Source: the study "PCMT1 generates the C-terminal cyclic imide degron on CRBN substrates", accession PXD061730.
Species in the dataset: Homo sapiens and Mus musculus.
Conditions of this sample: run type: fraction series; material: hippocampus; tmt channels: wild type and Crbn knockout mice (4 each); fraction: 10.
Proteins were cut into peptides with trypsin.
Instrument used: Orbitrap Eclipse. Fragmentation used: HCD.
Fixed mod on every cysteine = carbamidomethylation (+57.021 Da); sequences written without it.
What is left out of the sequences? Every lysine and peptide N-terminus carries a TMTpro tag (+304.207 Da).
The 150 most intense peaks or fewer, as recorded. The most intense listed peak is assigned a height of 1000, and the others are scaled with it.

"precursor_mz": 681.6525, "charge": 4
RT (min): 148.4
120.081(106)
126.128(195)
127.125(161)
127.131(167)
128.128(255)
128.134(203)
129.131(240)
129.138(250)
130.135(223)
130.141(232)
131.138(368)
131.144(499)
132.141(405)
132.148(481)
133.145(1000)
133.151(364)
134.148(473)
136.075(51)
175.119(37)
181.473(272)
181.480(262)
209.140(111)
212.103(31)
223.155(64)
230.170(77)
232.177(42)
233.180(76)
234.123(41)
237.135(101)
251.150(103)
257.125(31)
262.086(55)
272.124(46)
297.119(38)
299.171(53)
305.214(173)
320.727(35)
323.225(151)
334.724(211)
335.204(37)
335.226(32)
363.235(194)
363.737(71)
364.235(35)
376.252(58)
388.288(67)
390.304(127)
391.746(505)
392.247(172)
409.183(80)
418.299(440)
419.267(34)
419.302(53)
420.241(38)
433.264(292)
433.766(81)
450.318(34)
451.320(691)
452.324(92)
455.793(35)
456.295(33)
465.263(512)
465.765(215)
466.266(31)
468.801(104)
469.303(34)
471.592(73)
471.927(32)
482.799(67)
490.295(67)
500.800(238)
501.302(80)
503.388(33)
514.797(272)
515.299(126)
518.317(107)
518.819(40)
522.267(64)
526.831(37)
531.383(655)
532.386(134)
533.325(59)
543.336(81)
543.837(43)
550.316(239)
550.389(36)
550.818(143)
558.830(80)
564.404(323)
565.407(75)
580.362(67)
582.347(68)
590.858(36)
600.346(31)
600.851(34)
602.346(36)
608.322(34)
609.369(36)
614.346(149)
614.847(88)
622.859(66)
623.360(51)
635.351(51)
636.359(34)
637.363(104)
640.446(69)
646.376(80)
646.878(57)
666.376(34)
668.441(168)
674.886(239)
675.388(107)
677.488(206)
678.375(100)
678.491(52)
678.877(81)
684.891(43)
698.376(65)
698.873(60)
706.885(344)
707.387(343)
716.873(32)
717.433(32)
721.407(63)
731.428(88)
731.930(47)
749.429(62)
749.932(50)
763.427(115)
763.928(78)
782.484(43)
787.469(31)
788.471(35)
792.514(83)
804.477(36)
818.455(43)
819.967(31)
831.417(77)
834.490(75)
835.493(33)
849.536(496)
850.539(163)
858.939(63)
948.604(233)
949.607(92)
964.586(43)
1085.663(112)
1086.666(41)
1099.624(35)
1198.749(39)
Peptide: ILHGGM(ox)VAQQGLLHVGDIIK
Confidence: secure
Molecular formula: C110[13C]14H209N29[15N]4O32S
Theoretical neutral mass: 2722.5813 Da
Mass error: -0.2 ppm
Backbone bonds with an ion: 19 of 19
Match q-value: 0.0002
Order not fixed by the main ion series: none
Peaks accounted for:
ion	m/z
tag reporter	126.13
tag reporter	127.13
tag reporter	127.13
tag reporter	128.13
tag reporter	128.13
tag reporter	129.13
tag reporter	129.14
tag reporter	130.14
tag reporter	130.14
tag reporter	131.14
tag reporter	131.14
tag reporter	132.14
tag reporter	132.15
tag reporter	133.15
tag reporter	133.15
tag reporter	134.15
HV-28 internal	209.14
LH-28 internal	223.16
HV internal	237.14
LH internal	251.15
QQ internal	257.13
GGM(ox) internal	262.09
VGD internal	272.12
VAQ internal	299.17
cleaved tag	305.21
b3^2+	334.72
b3^2+ M+1	335.23
b4^2+	363.24
b4^2+ M+1	363.74
LLH internal	364.24
a1	390.30
b5^2+	391.75
b5^2+ M+1	392.25
HVGD internal	409.18
b1	418.30
b1 M+1	419.30
y1	451.32
y1 M+1	452.32
b6^2+	465.26
b6^2+ M+1	465.77
b6^2+ M+2	466.27
a2	503.39
b7^2+	514.80
b7^2+ M+1	515.30
b2	531.38
b2 M+1	532.39
y7^2+	543.34
y7^2+ M+1	543.84
b8^2+	550.32
b8^2+ M+1	550.82
y2	564.40
y2 M+1	565.41
b9^2+	614.35
b9^2+ M+1	614.85
a3	640.45
b3	668.44
y3	677.49
b10^2+	678.38
y3 M+1	678.49
b10^2+ M+1	678.88
b11-17^2+	698.38
b11-17^2+ M+1	698.87
b11^2+	706.89
b11^2+ M+1	707.39
b12^2+	763.43
b12^2+ M+1	763.93
b5	782.48
y4	792.51
y12-17^2+	804.48
b13^2+	819.97
y5	849.54
y5 M+1	850.54
y6	948.60
y6 M+1	949.61
b7-64	964.59
y7	1085.66
y7 M+1	1086.67
b8	1099.62
y8	1198.75